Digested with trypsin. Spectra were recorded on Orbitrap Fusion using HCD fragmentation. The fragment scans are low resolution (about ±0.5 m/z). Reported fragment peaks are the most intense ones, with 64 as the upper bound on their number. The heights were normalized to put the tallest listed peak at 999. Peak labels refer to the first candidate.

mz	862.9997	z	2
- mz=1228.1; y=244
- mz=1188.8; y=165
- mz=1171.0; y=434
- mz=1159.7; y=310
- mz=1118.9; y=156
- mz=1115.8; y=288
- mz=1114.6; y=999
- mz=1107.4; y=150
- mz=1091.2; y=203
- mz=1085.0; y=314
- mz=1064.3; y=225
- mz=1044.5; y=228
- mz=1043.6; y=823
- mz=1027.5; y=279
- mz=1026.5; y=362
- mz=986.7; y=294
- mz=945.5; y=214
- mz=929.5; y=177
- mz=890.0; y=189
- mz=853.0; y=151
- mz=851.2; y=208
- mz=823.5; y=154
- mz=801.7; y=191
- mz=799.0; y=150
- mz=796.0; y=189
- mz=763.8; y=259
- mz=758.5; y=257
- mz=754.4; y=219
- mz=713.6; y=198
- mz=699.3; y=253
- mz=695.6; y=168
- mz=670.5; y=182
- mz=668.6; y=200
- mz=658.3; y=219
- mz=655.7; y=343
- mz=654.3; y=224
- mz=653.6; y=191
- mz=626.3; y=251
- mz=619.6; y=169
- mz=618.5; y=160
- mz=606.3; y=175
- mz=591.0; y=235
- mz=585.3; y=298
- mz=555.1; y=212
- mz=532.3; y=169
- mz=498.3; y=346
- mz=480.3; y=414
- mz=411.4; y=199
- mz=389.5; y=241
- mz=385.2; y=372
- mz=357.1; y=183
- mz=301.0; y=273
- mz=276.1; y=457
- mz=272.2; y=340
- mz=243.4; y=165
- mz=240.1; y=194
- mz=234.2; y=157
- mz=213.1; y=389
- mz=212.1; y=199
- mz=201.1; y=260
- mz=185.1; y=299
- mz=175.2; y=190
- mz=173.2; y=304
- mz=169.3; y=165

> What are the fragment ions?
175.2 is y1 +R; 276.1 is y2 +T; 585.3 is y5 +PVI; 713.6 is y6 +Q; 929.5 is y8 +TD; 986.7 is y9 +G; 1043.6 is y10 +G; 1114.6 is y11 +A; 201.1 is b2 +TV; 272.2 is b3 +A; 385.2 is b4 +I; 498.3 is b5 +L; 1026.5 is y10-NH3; 480.3 is b5-H2O; 173.2 is a2; 1027.5 is y10-NH3 iso1; 1044.5 is y10 iso1; 1115.8 is y11 iso1

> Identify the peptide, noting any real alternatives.
* TVAILLAGGTDQPVITR 99%

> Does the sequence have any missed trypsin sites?
There are none.